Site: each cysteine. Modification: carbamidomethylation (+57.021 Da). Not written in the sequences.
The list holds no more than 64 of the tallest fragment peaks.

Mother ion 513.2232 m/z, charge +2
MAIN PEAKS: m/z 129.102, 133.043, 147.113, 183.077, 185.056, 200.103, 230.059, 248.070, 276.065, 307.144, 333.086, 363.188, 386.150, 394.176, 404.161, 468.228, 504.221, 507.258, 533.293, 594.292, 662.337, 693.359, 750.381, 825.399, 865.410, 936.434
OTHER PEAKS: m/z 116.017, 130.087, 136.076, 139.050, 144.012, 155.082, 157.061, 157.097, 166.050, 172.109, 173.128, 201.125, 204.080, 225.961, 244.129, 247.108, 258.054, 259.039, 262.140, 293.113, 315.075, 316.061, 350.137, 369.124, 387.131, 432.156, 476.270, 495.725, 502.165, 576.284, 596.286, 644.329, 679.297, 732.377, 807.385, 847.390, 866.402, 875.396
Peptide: CDGVSISCK
Est. probability: 99%
PTMs: only the fixed ones
Theoretical neutral mass: 1024.4318 Da
Precursor mass error: +0.1 ppm
Share of listed intensity explained: 55%
Backbone bonds with an ion: 8 of 8
Interpreted peaks: 594.292 -> y5 | 750.381 -> y7 | 394.176 -> y3 | 333.086 -> b3 | 133.043 -> a1 | 276.065 -> b2 | 865.410 -> y8 | 307.144 -> y2 | 147.113 -> y1 | 404.161 -> a4 | 507.258 -> y4 | 129.102 -> y1-18 | 504.221 -> parent-18(2+) | 248.070 -> a2 | 693.359 -> y6 | 130.087 -> y1-17 | 432.156 -> b4 | 576.284 -> y5-18 | 173.128 -> internal SI-28 | 732.377 -> y7-18 | 244.129 -> internal GVS | 258.054 -> b2-18 | 201.125 -> internal SI | 315.075 -> b3-18 | 157.097 -> internal GV
Further peaks fit a co-eluting peptide: AQYEGITDK/2 at m/z 512.75, with 200.103 -> b2 | 262.140 -> y2 | 363.188 -> y3 | 476.270 -> y4 | 533.293 -> y5 | 662.337 -> y6 | 825.399 -> y7

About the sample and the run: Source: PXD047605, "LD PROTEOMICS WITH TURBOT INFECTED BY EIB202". The sample was obtained from Scophthalmus maximus. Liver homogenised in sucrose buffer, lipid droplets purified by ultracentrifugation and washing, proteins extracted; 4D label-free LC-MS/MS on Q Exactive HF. Sample details: material: liver lipid droplets; time: 48 hours post-injection; treatment: PBS injection (control). The proteins underwent trypsin digestion. Measured on Q Exactive HF (HCD).